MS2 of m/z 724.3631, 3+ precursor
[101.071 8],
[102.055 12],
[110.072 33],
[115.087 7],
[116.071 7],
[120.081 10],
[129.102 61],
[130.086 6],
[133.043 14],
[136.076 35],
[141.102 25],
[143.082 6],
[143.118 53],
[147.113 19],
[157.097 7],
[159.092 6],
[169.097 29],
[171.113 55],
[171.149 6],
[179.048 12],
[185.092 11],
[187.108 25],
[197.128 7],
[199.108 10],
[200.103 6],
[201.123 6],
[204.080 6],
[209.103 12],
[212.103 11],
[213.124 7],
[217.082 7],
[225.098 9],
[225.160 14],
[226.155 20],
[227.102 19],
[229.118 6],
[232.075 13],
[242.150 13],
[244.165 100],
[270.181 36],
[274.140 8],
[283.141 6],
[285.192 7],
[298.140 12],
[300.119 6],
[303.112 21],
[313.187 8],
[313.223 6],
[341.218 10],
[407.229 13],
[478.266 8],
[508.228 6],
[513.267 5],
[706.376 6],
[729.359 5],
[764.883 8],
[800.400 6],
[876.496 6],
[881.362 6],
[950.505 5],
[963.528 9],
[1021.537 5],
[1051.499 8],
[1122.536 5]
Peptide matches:
1. GLVAAC[+57.0215]AAGGQGHAMIVEAYPK 99%
Explained intensity: 67%; Protein: Trifunctional enzyme subunit beta, mitochondrial (HADHB, P55084); Protein positions: 453-474; Stretches of unproven order: G1-L2, A5-C6, G9-H13, M15-I16, V17-E18
Peak identities:
y1 147.11
y2 244.17
y3 407.23
y4 478.27
y6 706.38
y8 950.51
y9 1021.54
y14++ 729.36
y15++ 764.88
y16++ 800.40
b2 171.11
b3 270.18
b4 341.22
y1-H2O 129.10
y1-NH3 130.09
y2-H2O 226.16
a2 143.12
a4 313.22
AA-CO internal 115.09
AA internal 143.08
AAG internal 200.10
VE-CO internal 201.12
AC[+57.0215]-CO internal 204.08
HA internal 209.10
VE internal 229.12
AC[+57.0215] internal 232.08
VAA internal 242.15
AAC[+57.0215] internal 303.11
imm(Q) 101.07
imm(E) 102.06
imm(H) 110.07
imm(C(cam)) 133.04
imm(Y) 136.08

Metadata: The sample derives from Homo sapiens. Conditions of this sample: strain: EBV-transformed B-lymphoblastoid cell line; material: cells; medium: RPMI with 10% fetal calf serum; extract: HLA-DQ bound peptides, anti-DQ affinity purification and acid elution; method: nano-LC C18, Q Exactive data-dependent acquisition, positive mode. Method used for fragmentation: HCD.